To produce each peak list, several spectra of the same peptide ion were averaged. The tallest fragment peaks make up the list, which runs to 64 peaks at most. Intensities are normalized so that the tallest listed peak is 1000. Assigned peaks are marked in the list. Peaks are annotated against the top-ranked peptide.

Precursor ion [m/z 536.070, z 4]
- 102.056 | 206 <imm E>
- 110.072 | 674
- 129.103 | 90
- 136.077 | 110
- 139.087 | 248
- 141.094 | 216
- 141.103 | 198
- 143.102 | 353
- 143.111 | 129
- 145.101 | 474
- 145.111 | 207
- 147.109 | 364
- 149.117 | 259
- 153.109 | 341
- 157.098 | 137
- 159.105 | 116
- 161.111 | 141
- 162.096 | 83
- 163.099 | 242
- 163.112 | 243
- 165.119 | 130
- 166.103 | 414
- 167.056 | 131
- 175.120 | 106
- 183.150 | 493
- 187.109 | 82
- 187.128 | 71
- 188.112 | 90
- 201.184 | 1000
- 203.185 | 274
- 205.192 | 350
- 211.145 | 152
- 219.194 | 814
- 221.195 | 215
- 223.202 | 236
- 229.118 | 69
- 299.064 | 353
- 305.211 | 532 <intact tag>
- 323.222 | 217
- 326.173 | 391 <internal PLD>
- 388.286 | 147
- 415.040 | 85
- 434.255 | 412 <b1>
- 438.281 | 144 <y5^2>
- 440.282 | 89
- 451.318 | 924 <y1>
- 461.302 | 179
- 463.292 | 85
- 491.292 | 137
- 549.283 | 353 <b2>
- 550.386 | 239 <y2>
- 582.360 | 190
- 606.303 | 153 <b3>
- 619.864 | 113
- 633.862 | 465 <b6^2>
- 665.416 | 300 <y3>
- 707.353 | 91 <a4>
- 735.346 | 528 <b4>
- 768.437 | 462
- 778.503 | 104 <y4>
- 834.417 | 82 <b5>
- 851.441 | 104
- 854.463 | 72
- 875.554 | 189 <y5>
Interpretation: [iTRAQ8plex]-EN[Deamidated]GEVK[iTRAQ8plex]PLDVK[iTRAQ8plex] (99%)
Taxon: Escherichia coli | Order not fixed by the main ion series: none

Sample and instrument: Organism(s): Escherichia coli. Fragmentation method: HCD.